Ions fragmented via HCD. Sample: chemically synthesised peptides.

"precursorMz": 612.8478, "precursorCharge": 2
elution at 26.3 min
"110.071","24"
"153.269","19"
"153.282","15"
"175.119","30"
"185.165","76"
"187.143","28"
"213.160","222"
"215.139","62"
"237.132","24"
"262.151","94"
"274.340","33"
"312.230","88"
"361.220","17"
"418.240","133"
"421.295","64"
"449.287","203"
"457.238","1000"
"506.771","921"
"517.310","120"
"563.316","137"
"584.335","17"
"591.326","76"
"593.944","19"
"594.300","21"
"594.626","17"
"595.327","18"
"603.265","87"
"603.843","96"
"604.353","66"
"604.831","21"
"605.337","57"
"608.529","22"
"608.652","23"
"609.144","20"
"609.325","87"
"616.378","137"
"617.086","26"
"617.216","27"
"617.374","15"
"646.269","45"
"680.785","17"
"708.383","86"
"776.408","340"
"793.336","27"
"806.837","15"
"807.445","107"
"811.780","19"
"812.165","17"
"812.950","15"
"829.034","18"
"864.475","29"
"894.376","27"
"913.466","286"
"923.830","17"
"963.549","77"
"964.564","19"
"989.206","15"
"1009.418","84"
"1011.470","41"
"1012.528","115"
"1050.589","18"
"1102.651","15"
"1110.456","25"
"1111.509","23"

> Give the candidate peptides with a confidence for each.
VLVHC[Carbamidomethyl]VVGVSR, probability 99%

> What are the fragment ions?
175.119	y1 +R
262.151	y2 +S
361.220	y3 +V
418.240	y4 +G
517.310	y5 +V
616.378	y6 +V
776.408	y7 +C[Carbamidomethyl]
913.466	y8 +H
457.238	y8^2+
1012.528	y9 +V
506.771	y9^2+
563.316	y10^2+ +L
213.160	b2 +VL
312.230	b3 +V
449.287	b4 +H
708.383	b6 +C[Carbamidomethyl]V
864.475	b8 +VG
963.549	b9 +V
185.165	a2
421.295	a4
603.843	precursor-H2O^2+
110.071	immonium H

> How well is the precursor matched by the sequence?
Theoretical m/z 612.8477; mass error +0.2 ppm.

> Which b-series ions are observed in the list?
b2, b3, b4, b6, b8 and b9.